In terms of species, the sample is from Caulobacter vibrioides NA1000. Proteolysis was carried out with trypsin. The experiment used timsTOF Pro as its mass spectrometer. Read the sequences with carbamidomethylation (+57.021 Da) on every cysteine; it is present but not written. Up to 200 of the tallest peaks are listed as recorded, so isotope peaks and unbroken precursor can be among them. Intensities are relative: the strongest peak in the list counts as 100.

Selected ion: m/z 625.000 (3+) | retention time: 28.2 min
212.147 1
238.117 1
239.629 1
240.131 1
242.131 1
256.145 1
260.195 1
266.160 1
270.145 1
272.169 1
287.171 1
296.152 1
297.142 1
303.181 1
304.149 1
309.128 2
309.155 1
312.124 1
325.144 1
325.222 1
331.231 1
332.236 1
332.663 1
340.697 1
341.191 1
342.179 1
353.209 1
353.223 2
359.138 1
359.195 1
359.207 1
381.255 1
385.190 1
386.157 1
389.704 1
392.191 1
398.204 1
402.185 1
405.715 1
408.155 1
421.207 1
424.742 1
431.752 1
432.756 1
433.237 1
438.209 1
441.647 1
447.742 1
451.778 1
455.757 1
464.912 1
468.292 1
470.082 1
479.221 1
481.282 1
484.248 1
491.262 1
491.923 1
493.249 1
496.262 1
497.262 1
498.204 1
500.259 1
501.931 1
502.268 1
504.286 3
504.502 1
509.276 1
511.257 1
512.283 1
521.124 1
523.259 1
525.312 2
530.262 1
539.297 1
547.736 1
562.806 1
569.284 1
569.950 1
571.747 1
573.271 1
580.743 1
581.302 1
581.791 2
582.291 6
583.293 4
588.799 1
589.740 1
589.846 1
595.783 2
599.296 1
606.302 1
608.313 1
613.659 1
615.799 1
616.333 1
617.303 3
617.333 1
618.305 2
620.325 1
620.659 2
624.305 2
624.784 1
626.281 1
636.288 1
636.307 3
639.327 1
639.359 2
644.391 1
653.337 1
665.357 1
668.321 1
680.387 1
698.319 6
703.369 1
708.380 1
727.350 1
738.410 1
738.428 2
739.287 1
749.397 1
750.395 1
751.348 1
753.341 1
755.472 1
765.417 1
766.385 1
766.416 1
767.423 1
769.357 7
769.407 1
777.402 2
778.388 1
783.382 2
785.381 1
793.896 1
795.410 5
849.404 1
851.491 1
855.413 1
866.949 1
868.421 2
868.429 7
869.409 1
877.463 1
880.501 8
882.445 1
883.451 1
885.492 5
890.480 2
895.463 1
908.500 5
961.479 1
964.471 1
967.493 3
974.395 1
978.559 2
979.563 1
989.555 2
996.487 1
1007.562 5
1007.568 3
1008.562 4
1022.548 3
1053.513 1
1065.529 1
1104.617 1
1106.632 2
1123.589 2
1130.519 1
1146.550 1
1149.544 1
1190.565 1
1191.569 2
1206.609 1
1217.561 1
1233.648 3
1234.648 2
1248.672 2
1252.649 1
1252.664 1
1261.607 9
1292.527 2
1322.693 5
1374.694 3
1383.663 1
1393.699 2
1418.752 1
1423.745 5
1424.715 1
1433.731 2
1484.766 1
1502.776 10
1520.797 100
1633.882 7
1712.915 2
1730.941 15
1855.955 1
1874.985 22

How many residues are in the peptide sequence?
18 residues in total.

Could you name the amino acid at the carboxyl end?
Lysine (K).

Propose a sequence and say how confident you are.
AAPIPTAQTHFVNGHALK
ID confidence: 90%

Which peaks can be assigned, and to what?
240.13: b3, 260.20: y2, 270.15: PTA internal, 325.22: a4, 331.23: y3, 353.22: b4, 398.20: PTAQ internal, 438.21: AQTH internal, 468.29: y4, 525.31: y5, 636.31: PTAQTH internal, 639.36: y6, 653.34: y12-NH3++, 703.37: b14++, 738.43: y7, 885.49: y8, 1022.55: y9, 1123.59: y10, 1233.65: y11-H2O, 1234.65: y11-H2O isotope, 1322.69: y12, 1423.75: y13, 1502.78: y14-H2O, 1520.80: y14, 1633.88: y15, 1712.92: y16-H2O, 1730.94: y16
Another precursor seems to contribute: KRPYYSIVVADSHSPR [z=3] - 496.26: y4, 583.29: y5, 698.32: y6, 708.38: b5, 769.36: y7, 795.41: b6, 868.43: y8, 908.50: b7, 967.49: y9, 1007.57: b8, 1106.63: b9